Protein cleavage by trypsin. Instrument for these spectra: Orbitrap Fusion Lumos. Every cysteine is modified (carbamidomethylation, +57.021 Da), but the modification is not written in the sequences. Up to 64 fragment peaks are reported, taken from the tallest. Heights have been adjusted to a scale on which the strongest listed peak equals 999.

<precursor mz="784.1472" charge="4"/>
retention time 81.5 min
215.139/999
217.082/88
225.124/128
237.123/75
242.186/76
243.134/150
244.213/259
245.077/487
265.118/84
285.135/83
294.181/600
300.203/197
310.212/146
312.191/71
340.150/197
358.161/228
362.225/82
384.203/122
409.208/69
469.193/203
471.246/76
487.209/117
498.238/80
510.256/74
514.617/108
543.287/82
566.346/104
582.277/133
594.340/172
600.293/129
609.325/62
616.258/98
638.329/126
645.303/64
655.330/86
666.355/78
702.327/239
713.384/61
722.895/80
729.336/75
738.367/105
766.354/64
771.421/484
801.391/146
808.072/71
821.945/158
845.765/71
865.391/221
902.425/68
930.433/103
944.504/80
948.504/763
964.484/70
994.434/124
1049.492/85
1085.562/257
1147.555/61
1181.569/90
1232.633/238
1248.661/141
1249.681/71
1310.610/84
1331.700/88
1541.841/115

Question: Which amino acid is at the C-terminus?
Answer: Lysine [K].

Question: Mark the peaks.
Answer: 215.139 a2; 217.082 int(TD); 225.124 b2-H2O; 237.123 int(YT-CO); 242.186 int(LK); 243.134 b2; 245.077 int(DE); 265.118 int(YT); 285.135 int(FH); 294.181 y2; 310.212 int(PLV); 312.191 int(TPL); 340.150 b3-H2O; 358.161 b3; 384.203 int(VFH); 409.208 y3; 469.193 b4-H2O; 471.246 int(IDEI); 487.209 b4; 510.256 y4; 514.617 y13^3; 543.287 y9^2; 582.277 b5-H2O; 594.340 int(PLVFH); 600.293 b5; 609.325 y5; 655.330 int(PIEVTD); 666.355 y11^2; 722.895 y12^2; 738.367 y6; 771.421 y13^2; 821.945 y14^2; 948.504 y8; 964.484 y24^3; 1085.562 y9; 1181.569 b10-H2O; 1232.633 y10; 1310.610 b11-H2O; 1331.700 y11; 1541.841 y13

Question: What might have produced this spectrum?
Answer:
  EIDEILKENDEYTPLVFHPIEVTDFK [99%]
Likely interfering peptide: GPAWGNSLFEDNAEYGFGM[Oxidation]FK (3+), giving 498.238 y4; 645.303 y5; 702.327 y6; 865.391 y7; 994.434 y8